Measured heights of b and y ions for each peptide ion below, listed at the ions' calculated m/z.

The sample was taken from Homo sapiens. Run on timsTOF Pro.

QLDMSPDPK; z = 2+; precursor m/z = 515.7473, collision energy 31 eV
244.166, 8979 y2
357.177, 4082 b3
456.245, 10000 y4
543.277, 7959 y5
674.318, 4014 y6
787.329, 3198 b7
789.345, 6396 y7
884.382, 5713 b8
902.429, 4014 y8

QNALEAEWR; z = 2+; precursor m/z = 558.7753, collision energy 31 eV
314.146, 9390 b3
361.198, 7998 y2
490.241, 2695 y3
561.278, 4609 y4
690.321, 10000 y5
803.405, 9565 y6
874.442, 7827 y7
988.485, 5737 y8

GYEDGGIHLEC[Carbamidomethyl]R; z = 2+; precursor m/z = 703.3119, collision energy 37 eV
464.192, 10000 y3
577.276, 4878 y4
692.289, 6748 b7
714.335, 6504 y5
829.348, 5366 b8
884.441, 6992 y7
941.462, 7236 y8
942.432, 5366 b9
1056.489, 3740 y9
1185.532, 5610 y10

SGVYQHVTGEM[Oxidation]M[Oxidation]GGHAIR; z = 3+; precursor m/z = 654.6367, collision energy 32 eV
359.240, 1060 y3
496.299, 6406 y4
553.320, 461 y5
596.266, 4932 y11^2
610.342, 4377 y6
714.330, 4331 y13^2
757.377, 3135 y7
771.378, 10000 b7
872.426, 1106 b8
904.413, 2534 y8
929.448, 4792 b9
1058.490, 2534 b10
1191.525, 4148 y11
1205.526, 3733 b11

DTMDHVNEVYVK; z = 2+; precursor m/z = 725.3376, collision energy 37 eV
409.245, 7358 y3
508.313, 6895 y4
600.208, 6665 b5
699.277, 10000 b6
751.398, 7124 y6
942.362, 4597 b8
987.526, 5171 y8
1041.431, 8389 b9
1102.553, 8159 y9
1303.562, 2413 b11

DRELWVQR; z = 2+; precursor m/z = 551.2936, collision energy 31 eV
402.246, 4331 y3
588.325, 6113 y4
700.341, 10000 b5
701.409, 9873 y5
799.410, 5986 b6
830.452, 5479 y6
927.468, 3120 b7

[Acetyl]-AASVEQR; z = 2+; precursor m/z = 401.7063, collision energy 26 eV
303.178, 2856 y2
432.220, 10000 y3
500.235, 762 b5
531.289, 5000 y4
618.321, 8569 y5
628.294, 2142 b6
689.358, 4143 y6

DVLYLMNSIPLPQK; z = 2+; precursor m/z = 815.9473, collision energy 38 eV
328.187, 4932 b3
372.224, 6621 y3
491.250, 8784 b4
582.361, 10000 y5
604.334, 608 b5
782.477, 4866 y7
849.417, 4932 b7
896.520, 6826 y8
936.450, 5068 b8
1027.560, 6353 y9
1140.645, 4797 y10

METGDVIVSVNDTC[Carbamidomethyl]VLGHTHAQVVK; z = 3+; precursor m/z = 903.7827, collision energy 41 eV
473.308, 2593 y4
534.186, 9814 b5
746.339, 7222 b7
932.439, 4907 b9
932.970, 5557 y17^2
976.532, 4907 y9
982.505, 9536 y18^2
1174.605, 9536 y22^2
1225.129, 10000 y23^2